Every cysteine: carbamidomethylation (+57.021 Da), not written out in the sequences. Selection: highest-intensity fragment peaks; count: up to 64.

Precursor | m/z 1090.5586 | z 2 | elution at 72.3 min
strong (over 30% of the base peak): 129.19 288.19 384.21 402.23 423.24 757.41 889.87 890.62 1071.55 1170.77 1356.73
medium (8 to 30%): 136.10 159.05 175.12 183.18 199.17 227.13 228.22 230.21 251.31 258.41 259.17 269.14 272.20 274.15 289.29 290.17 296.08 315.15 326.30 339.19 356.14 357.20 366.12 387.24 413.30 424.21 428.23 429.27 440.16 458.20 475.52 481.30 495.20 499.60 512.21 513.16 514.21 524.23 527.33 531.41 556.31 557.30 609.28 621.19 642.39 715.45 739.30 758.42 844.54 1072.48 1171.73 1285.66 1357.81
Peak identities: y1 +R = 175.12 | y2 +L = 288.19 | y5 +AGD = 531.41 | y7 +AI = 715.45 | y8 +E = 844.54 | y10 +NL = 1071.55 | y11 +V = 1170.77 | y12 +D = 1285.66 | y13 +A = 1356.73 | b3 +N[Deamidated]GT = 274.15 | b4 +K = 402.23 | b4-H2O = 384.21 | b5-H2O = 481.30 | y17^2 or b18^2 = 889.87 | y10 iso1 = 1072.48 | y11 iso1 = 1171.73 | y13 iso1 = 1357.81
Peptide: N[Deamidated]GTKPPLDADVNLEAIAGDLR, probability 95%
Share of listed intensity explained: 37%; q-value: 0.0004; Protein match: Nuclear valosin-containing protein-like (NVL, O15381); Precursor neutral mass: 2179.103 Da; Order taken from the database: N1-T3, P5-D8, N12-L13, A15-I16, A17-D19

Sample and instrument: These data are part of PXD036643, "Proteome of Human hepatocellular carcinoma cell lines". The sample was obtained from Homo sapiens. Sample details: run type: fraction series; strain: HCCLM3; material: cultured cells; health: hepatocellular carcinoma; medium: DMEM with 10% fetal bovine serum; extract: whole-cell lysate tryptic peptides, high-pH reversed-phase fractionated; fraction: 3. Protein cleavage by trypsin. Spectra were recorded on Q Exactive HF using HCD fragmentation. Fragments were measured at unit resolution, so match them within 0.5 m/z.